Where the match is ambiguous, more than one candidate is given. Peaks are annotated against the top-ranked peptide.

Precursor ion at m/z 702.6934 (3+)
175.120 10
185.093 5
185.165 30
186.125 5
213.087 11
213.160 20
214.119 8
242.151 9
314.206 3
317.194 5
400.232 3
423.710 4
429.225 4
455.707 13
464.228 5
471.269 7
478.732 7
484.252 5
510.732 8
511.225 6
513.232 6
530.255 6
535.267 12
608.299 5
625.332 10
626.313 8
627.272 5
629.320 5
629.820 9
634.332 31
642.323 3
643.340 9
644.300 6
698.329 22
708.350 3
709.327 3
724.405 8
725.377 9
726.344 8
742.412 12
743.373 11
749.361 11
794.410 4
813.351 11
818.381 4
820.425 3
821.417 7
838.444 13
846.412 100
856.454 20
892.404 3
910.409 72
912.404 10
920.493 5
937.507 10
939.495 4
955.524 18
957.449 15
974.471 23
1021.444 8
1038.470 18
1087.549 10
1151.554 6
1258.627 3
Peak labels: 175.12 -> y1 +R, 317.19 -> y3 +AA, 464.23 -> y4 +M[Oxidation], 535.27 -> y5 +A, 698.33 -> y6 +Y, 813.35 -> y7 +D, 910.41 -> y8 +P, 455.71 -> y8^2+, 1038.47 -> y9 +Q, 1151.55 -> y10 +I, 213.16 -> b2 +VL, 314.21 -> b3 +T, 643.34 -> b7, 742.41 -> b8 +V, 856.45 -> b9 +N, 955.52 -> b10 +V, 400.23 -> y4-CH4SO, 471.27 -> y5-CH4SO, 634.33 -> y6-CH4SO, 749.36 -> y7-CH4SO, 846.41 -> y8-CH4SO, 892.40 -> y8-H2O, 423.71 -> y8-CH4SO^2+, 974.47 -> y9-CH4SO, 1021.44 -> y9-NH3, 510.73 -> y9-H2O^2+, 511.23 -> y9-NH3^2+, 1087.55 -> y10-CH4SO, 625.33 -> b7-H2O, 626.31 -> b7-NH3, 724.41 -> b8-H2O, 725.38 -> b8-NH3, 838.44 -> b9-H2O, 937.51 -> b10-H2O, 185.17 -> a2, 185.09 -> PD-CO internal, 186.13 -> NV-CO internal, 213.09 -> PD internal, 214.12 -> NV internal, 242.15 -> IQ internal
Proposed sequence: VLTGTGNVNVIQPDYAM[Oxidation]AAR
Match confidence: confident
Mods: oxidation on M17 | Chemical formula: C90H148N26O30S | Monoisotopic mass: 2105.0575 Da | Explained intensity: 81% | Residues the ladder does not order: V1-L2, G4-N7

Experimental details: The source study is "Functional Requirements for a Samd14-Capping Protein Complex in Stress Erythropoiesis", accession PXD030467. Experimental condition: organism: Mus musculus; material: G1E-ΔEnh cells, anti-HA pulldown. The instrument was Q Exactive.